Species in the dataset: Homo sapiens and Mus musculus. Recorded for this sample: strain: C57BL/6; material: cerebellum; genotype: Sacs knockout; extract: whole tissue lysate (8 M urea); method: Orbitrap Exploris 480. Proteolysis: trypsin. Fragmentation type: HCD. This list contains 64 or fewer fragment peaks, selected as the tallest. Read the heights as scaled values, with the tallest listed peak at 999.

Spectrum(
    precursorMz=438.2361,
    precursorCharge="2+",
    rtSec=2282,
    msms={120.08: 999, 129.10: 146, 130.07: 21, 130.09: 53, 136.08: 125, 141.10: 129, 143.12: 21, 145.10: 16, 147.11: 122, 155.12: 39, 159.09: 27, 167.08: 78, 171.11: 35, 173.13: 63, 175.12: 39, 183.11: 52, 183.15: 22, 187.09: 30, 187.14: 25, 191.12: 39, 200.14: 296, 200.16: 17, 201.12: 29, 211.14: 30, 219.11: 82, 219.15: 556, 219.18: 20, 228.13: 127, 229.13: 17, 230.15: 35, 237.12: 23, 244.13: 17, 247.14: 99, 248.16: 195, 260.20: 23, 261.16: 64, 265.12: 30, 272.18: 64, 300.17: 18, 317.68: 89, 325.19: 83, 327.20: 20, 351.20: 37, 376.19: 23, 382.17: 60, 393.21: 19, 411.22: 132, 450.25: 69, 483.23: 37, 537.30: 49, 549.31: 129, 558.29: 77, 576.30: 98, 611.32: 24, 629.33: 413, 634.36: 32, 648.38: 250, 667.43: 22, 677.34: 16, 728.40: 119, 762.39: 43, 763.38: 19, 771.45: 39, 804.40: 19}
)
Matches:
- FVAFYTK 0.99
Modifications: none
Calculated monoisotopic mass: 874.4589 Da
Error: -1.4 ppm
Intensity explained: 61%
Bonds covered: 6 of 6
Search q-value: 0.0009
Measured neutral mass: 874.458 Da
Residues whose order the peaks leave open: none
Fragment matches: imm(F) (120.08), y1-18 (129.10), y1-17 (130.09), imm(Y) (136.08), VA-28 internal (143.12), y1 (147.11), VA internal (171.11), AF-28 internal (191.12), AF internal (219.11), a2 (219.15), b2-18 (229.13), y2-18 (230.15), YT-28 internal (237.12), b2 (247.14), y2 (248.16), YT internal (265.12), b3-18 (300.17), AFY internal (382.17), y3-18 (393.21), y3 (411.22), AFYT internal (483.23), y4 (558.29), y5-18 (611.32), y5 (629.33), y6 (728.40)